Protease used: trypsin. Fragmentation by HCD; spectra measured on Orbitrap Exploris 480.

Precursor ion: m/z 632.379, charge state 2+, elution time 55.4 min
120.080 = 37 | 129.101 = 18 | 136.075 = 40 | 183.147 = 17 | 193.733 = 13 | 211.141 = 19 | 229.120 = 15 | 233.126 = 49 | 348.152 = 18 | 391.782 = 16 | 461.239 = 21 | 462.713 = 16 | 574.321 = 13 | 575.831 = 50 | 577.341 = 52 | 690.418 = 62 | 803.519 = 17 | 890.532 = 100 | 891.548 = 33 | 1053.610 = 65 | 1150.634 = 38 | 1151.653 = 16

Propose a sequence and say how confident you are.
IPYSLIAFIAR
Certainty: secure, 99%

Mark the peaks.
120.080 = F immonium | 136.075 = Y immonium | 183.147 = a_2 | 211.141 = b_2 | 348.152 = PYS internal | 461.239 = b_4 | 574.321 = b_5 | 575.831 = y_10²⁺ | 577.341 = y_5 | 690.418 = y_6 | 803.519 = y_7 | 890.532 = y_8 | 1053.610 = y_9 | 1150.634 = y_10

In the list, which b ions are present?
b2, b4 and b5.